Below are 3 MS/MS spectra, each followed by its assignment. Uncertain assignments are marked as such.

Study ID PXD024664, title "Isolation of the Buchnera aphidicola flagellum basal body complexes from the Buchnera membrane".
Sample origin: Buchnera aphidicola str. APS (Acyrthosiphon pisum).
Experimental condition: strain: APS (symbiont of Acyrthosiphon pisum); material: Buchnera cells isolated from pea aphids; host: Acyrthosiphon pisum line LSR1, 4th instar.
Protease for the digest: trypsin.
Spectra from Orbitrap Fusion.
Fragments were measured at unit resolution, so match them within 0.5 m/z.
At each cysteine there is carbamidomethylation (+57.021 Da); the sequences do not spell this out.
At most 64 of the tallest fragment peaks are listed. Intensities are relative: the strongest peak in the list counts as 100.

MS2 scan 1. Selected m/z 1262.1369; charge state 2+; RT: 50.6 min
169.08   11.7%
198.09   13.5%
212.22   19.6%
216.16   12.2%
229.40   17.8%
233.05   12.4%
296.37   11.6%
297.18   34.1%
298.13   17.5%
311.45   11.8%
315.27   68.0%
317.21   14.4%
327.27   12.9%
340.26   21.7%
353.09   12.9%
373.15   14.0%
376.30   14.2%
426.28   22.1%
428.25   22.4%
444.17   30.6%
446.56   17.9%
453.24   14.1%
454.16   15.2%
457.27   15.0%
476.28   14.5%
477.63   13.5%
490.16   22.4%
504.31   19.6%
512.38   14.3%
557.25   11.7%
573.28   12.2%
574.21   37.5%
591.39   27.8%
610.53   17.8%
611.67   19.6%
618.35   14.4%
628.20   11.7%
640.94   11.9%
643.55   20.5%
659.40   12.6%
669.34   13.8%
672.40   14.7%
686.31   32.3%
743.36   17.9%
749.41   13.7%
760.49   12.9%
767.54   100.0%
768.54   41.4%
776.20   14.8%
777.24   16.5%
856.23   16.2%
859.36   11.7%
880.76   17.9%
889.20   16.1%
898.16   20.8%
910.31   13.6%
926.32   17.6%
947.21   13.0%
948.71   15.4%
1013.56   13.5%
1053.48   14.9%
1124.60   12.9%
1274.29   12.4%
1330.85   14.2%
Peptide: NTVEFLPNYDGTEYIPEILPAK
Estimated probability: 90%
Peak annotations:
169.08   11.7% "n/a"
198.09   13.5% "b2-18"
212.22   19.6% "n/a"
216.16   12.2% "b2"
229.40   17.8% "n/a"
233.05   12.4% "n/a"
296.37   11.6% "n/a"
297.18   34.1% "b3-18 or y3-18"
298.13   17.5% "n/a"
311.45   11.8% "n/a"
315.27   68.0% "y3 or b3"
317.21   14.4% "n/a"
327.27   12.9% "n/a"
340.26   21.7% "n/a"
353.09   12.9% "n/a"
373.15   14.0% "n/a"
376.30   14.2% "n/a"
426.28   22.1% "b4-18"
428.25   22.4% "y4"
444.17   30.6% "b4"
446.56   17.9% "n/a"
453.24   14.1% "n/a"
454.16   15.2% "n/a"
457.27   15.0% "n/a"
476.28   14.5% "n/a"
477.63   13.5% "n/a"
490.16   22.4% "n/a"
504.31   19.6% "n/a"
512.38   14.3% "n/a"
557.25   11.7% "n/a"
573.28   12.2% "b5-18"
574.21   37.5% "b5-17"
591.39   27.8% "b5"
610.53   17.8% "n/a"
611.67   19.6% "n/a"
618.35   14.4% "n/a"
628.20   11.7% "n/a"
640.94   11.9% "n/a"
643.55   20.5% "n/a"
659.40   12.6% "n/a"
669.34   13.8% "n/a"
672.40   14.7% "n/a"
686.31   32.3% "b6-18"
743.36   17.9% "n/a"
749.41   13.7% "n/a"
760.49   12.9% "n/a"
767.54   100.0% "y7"
768.54   41.4% "y7 13C"
776.20   14.8% "n/a"
777.24   16.5% "n/a"
856.23   16.2% "n/a"
859.36   11.7% "n/a"
880.76   17.9% "y8"
889.20   16.1% "n/a"
898.16   20.8% "n/a"
910.31   13.6% "n/a"
926.32   17.6% "n/a"
947.21   13.0% "n/a"
948.71   15.4% "n/a"
1013.56   13.5% "n/a"
1053.48   14.9% "n/a"
1124.60   12.9% "n/a"
1274.29   12.4% "n/a"
1330.85   14.2% "y12"

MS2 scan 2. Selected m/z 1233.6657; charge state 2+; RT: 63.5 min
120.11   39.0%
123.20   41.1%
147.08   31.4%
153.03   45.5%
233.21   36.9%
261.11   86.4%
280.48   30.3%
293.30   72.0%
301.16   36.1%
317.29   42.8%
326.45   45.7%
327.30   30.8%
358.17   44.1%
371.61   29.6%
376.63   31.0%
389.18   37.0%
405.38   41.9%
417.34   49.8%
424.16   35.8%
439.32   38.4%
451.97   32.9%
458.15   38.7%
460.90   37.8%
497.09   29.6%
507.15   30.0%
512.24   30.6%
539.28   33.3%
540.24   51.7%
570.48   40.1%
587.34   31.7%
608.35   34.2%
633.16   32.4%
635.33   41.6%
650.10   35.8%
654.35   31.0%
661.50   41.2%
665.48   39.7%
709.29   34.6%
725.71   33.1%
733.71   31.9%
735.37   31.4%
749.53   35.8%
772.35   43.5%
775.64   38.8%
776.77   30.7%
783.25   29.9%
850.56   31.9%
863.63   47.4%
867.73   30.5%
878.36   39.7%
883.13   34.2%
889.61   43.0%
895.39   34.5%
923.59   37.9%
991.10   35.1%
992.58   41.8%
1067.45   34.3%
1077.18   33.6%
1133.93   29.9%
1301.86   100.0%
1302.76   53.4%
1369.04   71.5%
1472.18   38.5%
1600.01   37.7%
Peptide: FLYETNVGAGLPVIETLQNLFK
Estimated probability: 90%
Peak annotations:
120.11   39.0% "n/a"
123.20   41.1% "n/a"
147.08   31.4% "y1"
153.03   45.5% "n/a"
233.21   36.9% "a2"
261.11   86.4% "b2"
280.48   30.3% "n/a"
293.30   72.0% "n/a"
301.16   36.1% "n/a"
317.29   42.8% "n/a"
326.45   45.7% "n/a"
327.30   30.8% "n/a"
358.17   44.1% "n/a"
371.61   29.6% "n/a"
376.63   31.0% "n/a"
389.18   37.0% "n/a"
405.38   41.9% "n/a"
417.34   49.8% "n/a"
424.16   35.8% "b3"
439.32   38.4% "n/a"
451.97   32.9% "n/a"
458.15   38.7% "n/a"
460.90   37.8% "n/a"
497.09   29.6% "n/a"
507.15   30.0% "n/a"
512.24   30.6% "n/a"
539.28   33.3% "n/a"
540.24   51.7% "n/a"
570.48   40.1% "n/a"
587.34   31.7% "n/a"
608.35   34.2% "n/a"
633.16   32.4% "n/a"
635.33   41.6% "n/a"
650.10   35.8% "n/a"
654.35   31.0% "b5"
661.50   41.2% "n/a"
665.48   39.7% "n/a"
709.29   34.6% "n/a"
725.71   33.1% "n/a"
733.71   31.9% "n/a"
735.37   31.4% "n/a"
749.53   35.8% "n/a"
772.35   43.5% "y14(2+)"
775.64   38.8% "n/a"
776.77   30.7% "n/a"
783.25   29.9% "n/a"
850.56   31.9% "n/a"
863.63   47.4% "y7"
867.73   30.5% "b7"
878.36   39.7% "n/a"
883.13   34.2% "n/a"
889.61   43.0% "n/a"
895.39   34.5% "n/a"
923.59   37.9% "n/a"
991.10   35.1% "n/a"
992.58   41.8% "y8"
1067.45   34.3% "n/a"
1077.18   33.6% "n/a"
1133.93   29.9% "n/a"
1301.86   100.0% "y11"
1302.76   53.4% "y11 13C"
1369.04   71.5% "n/a"
1472.18   38.5% "y13"
1600.01   37.7% "y15"

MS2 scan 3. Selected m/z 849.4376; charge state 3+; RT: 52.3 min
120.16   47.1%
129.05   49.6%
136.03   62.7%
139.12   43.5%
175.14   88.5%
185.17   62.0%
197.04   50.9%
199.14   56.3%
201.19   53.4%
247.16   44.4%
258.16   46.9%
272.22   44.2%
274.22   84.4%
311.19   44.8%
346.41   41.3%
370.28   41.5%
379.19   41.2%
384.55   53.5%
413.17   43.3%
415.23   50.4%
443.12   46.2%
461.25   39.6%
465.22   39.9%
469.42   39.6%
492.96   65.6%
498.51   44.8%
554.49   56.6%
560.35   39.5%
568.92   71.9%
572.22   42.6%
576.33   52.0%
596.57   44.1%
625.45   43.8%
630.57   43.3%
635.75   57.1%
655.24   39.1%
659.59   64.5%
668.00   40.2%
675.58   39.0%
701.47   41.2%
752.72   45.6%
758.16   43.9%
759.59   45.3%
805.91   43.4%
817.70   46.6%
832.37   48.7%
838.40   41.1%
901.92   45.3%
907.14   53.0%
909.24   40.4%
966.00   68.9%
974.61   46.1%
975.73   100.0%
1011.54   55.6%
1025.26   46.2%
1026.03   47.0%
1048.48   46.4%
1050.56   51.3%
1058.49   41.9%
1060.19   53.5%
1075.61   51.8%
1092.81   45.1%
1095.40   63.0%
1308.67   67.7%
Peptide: EAINAVEQNGIVFIDEIDKICR
Estimated probability: 35%
Other candidates: none of these (prob. 65%)
Peak annotations:
120.16   47.1% "imm. F"
129.05   49.6% "n/a"
136.03   62.7% "n/a"
139.12   43.5% "n/a"
175.14   88.5% "y1"
185.17   62.0% "n/a"
197.04   50.9% "n/a"
199.14   56.3% "n/a"
201.19   53.4% "b2"
247.16   44.4% "n/a"
258.16   46.9% "n/a"
272.22   44.2% "n/a"
274.22   84.4% "n/a"
311.19   44.8% "n/a"
346.41   41.3% "n/a"
370.28   41.5% "n/a"
379.19   41.2% "n/a"
384.55   53.5% "n/a"
413.17   43.3% "n/a"
415.23   50.4% "n/a"
443.12   46.2% "n/a"
461.25   39.6% "n/a"
465.22   39.9% "n/a"
469.42   39.6% "n/a"
492.96   65.6% "n/a"
498.51   44.8% "n/a"
554.49   56.6% "n/a"
560.35   39.5% "n/a"
568.92   71.9% "n/a"
572.22   42.6% "n/a"
576.33   52.0% "y4"
596.57   44.1% "n/a"
625.45   43.8% "n/a"
630.57   43.3% "n/a"
635.75   57.1% "n/a"
655.24   39.1% "n/a"
659.59   64.5% "n/a"
668.00   40.2% "n/a"
675.58   39.0% "n/a"
701.47   41.2% "n/a"
752.72   45.6% "n/a"
758.16   43.9% "n/a"
759.59   45.3% "n/a"
805.91   43.4% "n/a"
817.70   46.6% "n/a"
832.37   48.7% "n/a"
838.40   41.1% "n/a"
901.92   45.3% "n/a"
907.14   53.0% "n/a"
909.24   40.4% "n/a"
966.00   68.9% "n/a"
974.61   46.1% "n/a"
975.73   100.0% "n/a"
1011.54   55.6% "n/a"
1025.26   46.2% "n/a"
1026.03   47.0% "n/a"
1048.48   46.4% "y8"
1050.56   51.3% "n/a"
1058.49   41.9% "n/a"
1060.19   53.5% "y18(2+)"
1075.61   51.8% "n/a"
1092.81   45.1% "n/a"
1095.40   63.0% "n/a"
1308.67   67.7% "y10"